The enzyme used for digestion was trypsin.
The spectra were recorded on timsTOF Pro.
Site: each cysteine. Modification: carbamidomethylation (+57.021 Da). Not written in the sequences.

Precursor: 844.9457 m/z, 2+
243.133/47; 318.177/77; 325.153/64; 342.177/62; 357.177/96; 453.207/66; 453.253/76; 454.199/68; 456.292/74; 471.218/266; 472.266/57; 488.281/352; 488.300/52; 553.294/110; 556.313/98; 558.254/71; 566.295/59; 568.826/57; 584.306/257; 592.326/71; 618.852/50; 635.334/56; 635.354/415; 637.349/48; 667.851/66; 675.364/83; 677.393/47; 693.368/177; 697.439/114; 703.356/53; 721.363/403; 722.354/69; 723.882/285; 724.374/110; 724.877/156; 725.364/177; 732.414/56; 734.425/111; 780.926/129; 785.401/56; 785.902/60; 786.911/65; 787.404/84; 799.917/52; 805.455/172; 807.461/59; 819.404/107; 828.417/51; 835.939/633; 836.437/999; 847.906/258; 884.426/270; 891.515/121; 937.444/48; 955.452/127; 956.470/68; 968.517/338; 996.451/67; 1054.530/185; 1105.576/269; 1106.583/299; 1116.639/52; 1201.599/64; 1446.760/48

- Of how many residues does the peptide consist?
  15 residues long.

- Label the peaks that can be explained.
  318.177  y3+
488.281  y5+
635.354  y6+
734.425  y7+
805.455  y8+
968.517  y9+
1105.576  y10+
553.294  y10++
1446.760  y13+
723.882  y13++
243.133  b2+
357.177  b3+
471.218  b4+
584.306  b5+
721.363  b6+
884.426  b7+
955.452  b8+
1054.530  b9+
1201.599  b10+
453.207  b4-H2O+
454.199  b4-NH3+
566.295  b5-H2O+
703.356  b6-H2O+
937.444  b8-H2O+
693.368  a6+
835.939  prec-H2O++
836.437  prec-NH3++
342.177  int(LNN)
1106.583  y10+ iso1

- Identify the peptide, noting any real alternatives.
  1. ELNNLHYAVFGLGNK: secure

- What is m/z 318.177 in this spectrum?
  m/z 318.177 is y3+: the last 3 residues (GNK), charge 1+.

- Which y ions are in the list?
  y3, y5, y6, y7, y8, y9, y10 and y13.